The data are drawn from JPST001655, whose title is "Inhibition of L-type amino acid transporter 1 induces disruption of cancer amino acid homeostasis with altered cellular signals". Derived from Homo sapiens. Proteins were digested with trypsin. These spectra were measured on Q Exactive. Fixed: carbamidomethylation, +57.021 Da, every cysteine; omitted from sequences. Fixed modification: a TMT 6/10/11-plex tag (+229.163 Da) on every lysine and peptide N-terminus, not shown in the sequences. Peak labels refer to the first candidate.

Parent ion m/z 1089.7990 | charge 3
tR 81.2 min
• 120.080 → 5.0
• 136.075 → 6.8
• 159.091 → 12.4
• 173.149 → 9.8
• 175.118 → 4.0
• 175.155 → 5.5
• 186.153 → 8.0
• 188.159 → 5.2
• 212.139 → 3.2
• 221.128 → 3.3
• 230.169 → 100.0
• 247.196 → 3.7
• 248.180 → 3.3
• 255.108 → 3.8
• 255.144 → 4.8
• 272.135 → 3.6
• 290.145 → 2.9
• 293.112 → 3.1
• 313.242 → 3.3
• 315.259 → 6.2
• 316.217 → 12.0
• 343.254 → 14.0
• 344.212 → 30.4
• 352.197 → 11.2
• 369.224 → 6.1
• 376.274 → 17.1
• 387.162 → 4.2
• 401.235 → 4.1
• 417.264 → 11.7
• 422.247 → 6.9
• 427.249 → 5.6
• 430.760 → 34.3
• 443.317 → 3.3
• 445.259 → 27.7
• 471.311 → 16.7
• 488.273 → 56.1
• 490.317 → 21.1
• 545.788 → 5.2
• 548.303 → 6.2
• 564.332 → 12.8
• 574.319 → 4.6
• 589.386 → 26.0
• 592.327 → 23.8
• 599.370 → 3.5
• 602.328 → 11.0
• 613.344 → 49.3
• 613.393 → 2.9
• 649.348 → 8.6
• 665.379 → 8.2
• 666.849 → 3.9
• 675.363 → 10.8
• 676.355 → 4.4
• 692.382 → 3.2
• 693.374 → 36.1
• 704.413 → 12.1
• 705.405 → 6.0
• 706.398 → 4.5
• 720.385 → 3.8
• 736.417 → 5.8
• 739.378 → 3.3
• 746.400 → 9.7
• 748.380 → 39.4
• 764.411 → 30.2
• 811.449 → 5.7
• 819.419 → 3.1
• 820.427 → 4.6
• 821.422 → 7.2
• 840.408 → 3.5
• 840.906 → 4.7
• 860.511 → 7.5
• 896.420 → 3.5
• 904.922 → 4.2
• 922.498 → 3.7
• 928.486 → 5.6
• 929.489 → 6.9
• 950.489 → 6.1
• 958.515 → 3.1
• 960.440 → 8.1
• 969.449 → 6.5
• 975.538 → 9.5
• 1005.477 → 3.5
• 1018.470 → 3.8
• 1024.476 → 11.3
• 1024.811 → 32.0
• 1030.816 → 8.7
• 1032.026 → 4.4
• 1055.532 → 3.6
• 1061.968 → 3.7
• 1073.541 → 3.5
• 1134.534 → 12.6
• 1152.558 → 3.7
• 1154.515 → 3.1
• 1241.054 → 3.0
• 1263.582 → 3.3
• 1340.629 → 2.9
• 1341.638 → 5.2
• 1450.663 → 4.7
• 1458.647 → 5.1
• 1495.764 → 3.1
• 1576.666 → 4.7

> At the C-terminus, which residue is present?
Lysine, i.e. K.

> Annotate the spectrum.
376.27 [y(1) +K] | 490.32 [y(2) +N] | 589.39 [y(3) +V] | 704.41 [y(4) +D] | 860.51 [y(5) +R] | 430.76 [y(5)++] | 975.54 [y(6) +D] | 488.27 [y(6)++] | 545.79 [y(7)++ +D] | 602.33 [y(8)++ +I] | 666.85 [y(9)++ +E] | 1495.76 [y(10) +Y] | 748.38 [y(10)++] | 344.21 [b(1) +N] | 445.26 [b(2) +T] | 592.33 [b(3) +F] | 693.37 [b(4) +T] | 764.41 [b(5) +A] | 950.49 [b(6) +W] | 422.25 [y(5)-NH3++] | 958.52 [y(6)-NH3] | 1073.54 [y(7)-NH3] | 739.38 [y(10)-H2O++] | 840.41 [y(12)-H3PO4++] | 904.92 [y(13)-H3PO4++] | 969.45 [y(14)-H3PO4++] | 427.25 [b(2)-H2O] | 574.32 [b(3)-H2O] | 675.36 [b(4)-H2O] | 676.36 [b(4)-NH3] | 746.40 [b(5)-H2O] | 1134.53 [b(8)-H3PO4] | 1263.58 [b(9)-H3PO4] | 316.22 [a(1)] | 417.26 [a(2)] | 564.33 [a(3)] | 665.38 [a(4)] | 736.42 [a(5)] | 922.50 [a(6)] | 272.14 [int. DR] | 293.11 [int. YE] | 387.16 [int. DDR] | 120.08 [immonium F] | 136.08 [immonium Y] | 159.09 [immonium W] | 230.17 [intact tag] | 840.91 [y(12)-H3PO4++ isotope]

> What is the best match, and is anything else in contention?
1. NTFTAWS(ph)DEES(ph)DYEIDDRDVNK | very high

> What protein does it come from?
La-related protein 1 (LARP1, Q6PKG0), residues 621 to 642.